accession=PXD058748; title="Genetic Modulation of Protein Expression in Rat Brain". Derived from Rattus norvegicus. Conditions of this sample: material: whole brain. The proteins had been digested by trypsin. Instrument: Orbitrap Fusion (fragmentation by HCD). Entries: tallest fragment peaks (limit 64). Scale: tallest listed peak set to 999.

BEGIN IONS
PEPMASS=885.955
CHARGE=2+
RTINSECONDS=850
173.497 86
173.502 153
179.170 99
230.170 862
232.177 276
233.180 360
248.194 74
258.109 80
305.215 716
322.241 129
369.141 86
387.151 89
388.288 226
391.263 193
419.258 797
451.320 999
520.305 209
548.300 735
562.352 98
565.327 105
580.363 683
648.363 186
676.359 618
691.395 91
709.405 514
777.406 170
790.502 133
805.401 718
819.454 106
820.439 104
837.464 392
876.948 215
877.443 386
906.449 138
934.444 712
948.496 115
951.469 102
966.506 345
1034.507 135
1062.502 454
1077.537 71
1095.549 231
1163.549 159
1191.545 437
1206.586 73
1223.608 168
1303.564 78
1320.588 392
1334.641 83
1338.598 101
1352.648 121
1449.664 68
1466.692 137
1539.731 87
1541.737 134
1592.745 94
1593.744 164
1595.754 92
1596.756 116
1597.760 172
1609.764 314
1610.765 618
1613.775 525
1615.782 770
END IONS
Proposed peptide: [+304.2071]-NEQEEQEEK[+304.2071] [near certain]
PTMs: a TMTpro tag on the N-terminus and a TMTpro tag on K9 | Formula: C61[13C]14H121N15[15N]4O29 | Calculated mass: 1769.8929 Da | Intensity explained: 66% | Organism: Rattus norvegicus
Fragment annotation: 451.320 [y1] | 419.258 [b1] | 548.300 [b2] | 805.401 [b4] | 305.215 [whole tag] | 934.444 [b5] | 580.363 [y2] | 676.359 [b3] | 709.405 [y3] | 1062.502 [b6] | 1191.545 [b7] | 1320.588 [b8] | 837.464 [y4] | 877.443 [precursor-NH3(2+)] | 966.506 [y5] | 1095.549 [y6] | 876.948 [precursor-H2O(2+)] | 520.305 [a2] | 391.263 [a1] | 648.363 [a3] | 777.406 [a4] | 1223.608 [y7] | 1163.549 [a7] | 906.449 [a5] | 1034.507 [a6] | 1352.648 [y8] | 948.496 [y5-H2O] | 819.454 [y4-H2O] | 820.439 [y4-NH3] | 562.352 [y2-H2O] | 691.395 [y3-H2O] | 387.151 [internal EQE] | 369.141 [internal EQE-H2O] | 1334.641 [y8-H2O] | 258.109 [internal EQ] | 1303.564 [b8-NH3] | 1206.586 [y7-NH3] | 1077.537 [y6-H2O]